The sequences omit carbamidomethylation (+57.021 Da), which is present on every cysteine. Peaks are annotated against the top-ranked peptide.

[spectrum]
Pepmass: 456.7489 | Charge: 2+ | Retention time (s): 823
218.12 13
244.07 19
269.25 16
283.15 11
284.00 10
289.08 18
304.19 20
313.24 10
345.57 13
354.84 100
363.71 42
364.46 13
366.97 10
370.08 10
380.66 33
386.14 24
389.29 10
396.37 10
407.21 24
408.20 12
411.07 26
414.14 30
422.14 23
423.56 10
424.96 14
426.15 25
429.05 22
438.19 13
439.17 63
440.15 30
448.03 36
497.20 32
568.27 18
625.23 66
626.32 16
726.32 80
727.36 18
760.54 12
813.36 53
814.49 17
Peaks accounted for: 218.12 [y2]; 289.08 [y3]; 426.15 [y4]; 497.20 [y5]; 568.27 [y6]; 625.23 [y7]; 313.24 [y7++]; 726.32 [y8]; 363.71 [y8++]; 813.36 [y9]; 407.21 [y9++]; 448.03 [parent-H2O++]; 626.32 [y7 isotope]; 727.36 [y8 isotope]; 814.49 [y9 isotope]
Best candidate: VSTGAAHAAK, probability 0.99
PTMs: none | Formula: C38H65N13O13 | Calculated mass: 911.4825 Da | Error: +0.8 ppm | Bond coverage: 8 of 9 | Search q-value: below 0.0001 | From protein: Stage II sporulation protein E (spoIIE, P37475) | Residues: 593-602 | Measured neutral mass: 911.483 Da

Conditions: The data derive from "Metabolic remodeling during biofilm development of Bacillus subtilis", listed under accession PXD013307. The material is from Bacillus subtilis subsp. subtilis NCIB 3610 = ATCC 6051 = DSM 10. Conditions of this sample: strain: NCIB 3610; material: pellicle biofilm cells; time: 32 h. Proteins were proteolysed with trypsin. Fragmentation mode: HCD. Fragments were measured at unit resolution, so match them within 0.5 m/z.